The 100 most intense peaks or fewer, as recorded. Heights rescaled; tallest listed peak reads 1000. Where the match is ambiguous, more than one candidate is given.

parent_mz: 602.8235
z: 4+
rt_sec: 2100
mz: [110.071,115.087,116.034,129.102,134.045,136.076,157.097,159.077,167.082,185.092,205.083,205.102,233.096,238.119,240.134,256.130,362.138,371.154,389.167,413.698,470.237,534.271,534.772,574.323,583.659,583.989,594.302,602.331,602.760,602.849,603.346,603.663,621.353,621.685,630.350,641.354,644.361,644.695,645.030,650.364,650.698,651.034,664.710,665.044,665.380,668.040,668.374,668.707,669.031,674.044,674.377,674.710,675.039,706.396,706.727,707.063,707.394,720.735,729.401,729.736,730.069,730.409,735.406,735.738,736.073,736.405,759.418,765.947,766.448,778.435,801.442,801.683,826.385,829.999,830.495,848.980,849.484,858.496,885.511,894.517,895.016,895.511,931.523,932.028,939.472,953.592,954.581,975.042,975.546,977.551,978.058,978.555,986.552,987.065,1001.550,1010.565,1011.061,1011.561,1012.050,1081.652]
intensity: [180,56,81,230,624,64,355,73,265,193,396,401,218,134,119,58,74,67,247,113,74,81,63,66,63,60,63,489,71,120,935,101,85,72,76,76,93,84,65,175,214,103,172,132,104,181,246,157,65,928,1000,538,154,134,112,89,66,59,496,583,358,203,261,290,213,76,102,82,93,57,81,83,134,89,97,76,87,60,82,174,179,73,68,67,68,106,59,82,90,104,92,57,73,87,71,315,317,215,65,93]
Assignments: y1 134.045, y2 205.083, y4 389.167, y15++ 735.406, b2 233.096, b3 362.138, b8 826.385, b8++ 413.698, b9 939.472, b9++ 470.237, b10++ 534.271, b17+++ 583.659, b18++ 931.523, b18+++ 621.353, b19++ 975.042, b19+++ 650.364, b20++ 1010.565, b20+++ 674.044, b21+++ 706.396, y1-H2O 116.034, y4-H2O 371.154, b20-H2O++ 1001.550, a2 205.102, int(PS-CO) 157.097, int(SA) 159.077, int(PS-H2O) 167.082, int(PS) 185.092, int(SAP-H2O) 238.119, int(SAP) 256.130, immonium H 110.071, b10++ 13C 534.772, b17+++ 13C 583.989, b18+++ 13C 621.685, b19+++ 13C 650.698, b19+++ 13C2 651.034, b20+++ 13C 674.377, b20+++ 13C2 674.710, b20+++ 13C3 675.039, b21+++ 13C 706.727, b21+++ 13C2 707.063, b21+++ 13C3 707.394, b18++ 13C 932.028, b19++ 13C 975.546, b20++ 13C 1011.061, b20++ 13C2 1011.561
Peptide matches:
1) TMEKAGAHLQGGAKRVIISAPSAD (0.99)
Theoretical neutral mass: 2407.2642 Da
Share of listed intensity explained: 53%
Cleavages seen: 12 of 23
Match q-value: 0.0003
From protein: Glyceraldehyde-3-phosphate dehydrogenase (GAPDH, P04406)
Location: 104-127
Measured neutral mass: 2407.265 Da
Order taken from the database: T1-M2, K4-H8, G11-I17

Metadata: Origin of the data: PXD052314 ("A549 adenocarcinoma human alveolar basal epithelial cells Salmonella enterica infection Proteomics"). Species in the dataset: Escherichia coli and Homo sapiens. Sample details: strain: A549; material: cells. Data were acquired on peptides that had not been treated with a protease. Fragmentation was carried out by HCD, with Orbitrap Exploris 480 as the instrument.